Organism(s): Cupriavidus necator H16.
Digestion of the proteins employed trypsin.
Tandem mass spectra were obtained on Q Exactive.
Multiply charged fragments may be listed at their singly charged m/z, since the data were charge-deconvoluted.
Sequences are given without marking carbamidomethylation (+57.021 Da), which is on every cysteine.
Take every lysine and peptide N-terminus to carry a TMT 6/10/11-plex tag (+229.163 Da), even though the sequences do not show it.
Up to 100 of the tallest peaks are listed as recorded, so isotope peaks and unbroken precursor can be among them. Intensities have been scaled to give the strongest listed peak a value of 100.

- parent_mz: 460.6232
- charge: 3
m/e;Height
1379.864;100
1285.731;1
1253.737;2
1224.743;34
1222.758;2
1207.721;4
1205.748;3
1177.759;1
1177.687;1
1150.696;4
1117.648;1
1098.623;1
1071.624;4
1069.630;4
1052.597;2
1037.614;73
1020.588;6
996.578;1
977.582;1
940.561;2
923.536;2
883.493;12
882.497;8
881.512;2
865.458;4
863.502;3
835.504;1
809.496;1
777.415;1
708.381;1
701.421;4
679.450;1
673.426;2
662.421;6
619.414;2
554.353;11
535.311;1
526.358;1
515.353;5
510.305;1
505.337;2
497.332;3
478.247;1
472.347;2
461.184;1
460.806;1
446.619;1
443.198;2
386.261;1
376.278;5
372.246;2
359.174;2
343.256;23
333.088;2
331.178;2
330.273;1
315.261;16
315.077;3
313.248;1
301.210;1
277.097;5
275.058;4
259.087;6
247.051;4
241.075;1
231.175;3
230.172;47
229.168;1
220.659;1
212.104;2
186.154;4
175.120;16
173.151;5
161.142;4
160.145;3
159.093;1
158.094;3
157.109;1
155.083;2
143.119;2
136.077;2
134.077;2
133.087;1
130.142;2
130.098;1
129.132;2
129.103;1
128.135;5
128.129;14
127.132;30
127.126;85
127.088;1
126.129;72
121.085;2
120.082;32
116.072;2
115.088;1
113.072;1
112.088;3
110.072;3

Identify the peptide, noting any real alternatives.
1) IPGGFFKR | confident

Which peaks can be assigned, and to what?
m/z 112.088: imm R-NH3
m/z 120.082: imm F
m/z 121.085: imm F 13C
m/z 126.129: tag reporter
m/z 127.126: tag reporter
m/z 127.132: tag reporter
m/z 128.129: tag reporter
m/z 128.135: tag reporter
m/z 129.132: tag reporter
m/z 130.142: tag reporter
m/z 157.109: y1-H2O
m/z 158.094: y1-NH3
m/z 175.120: y1
m/z 212.104: internal-PGG
m/z 230.172: cleaved tag
m/z 231.175: cleaved tag 13C
m/z 315.261: a1
m/z 343.256: b1
m/z 359.174: internal-PGGF
m/z 497.332: b3
m/z 515.353: y2-NH3
m/z 526.358: a4
m/z 554.353: b4
m/z 662.421: y3-NH3
m/z 673.426: a5
m/z 679.450: y3
m/z 701.421: b5
m/z 809.496: y4-NH3
m/z 863.502: internal-PGGFFK
m/z 923.536: y6-NH3
m/z 940.561: y6
m/z 1020.588: y7-NH3
m/z 1037.614: y7
m/z 1177.759: a7
m/z 1205.748: b7
m/z 1379.864: p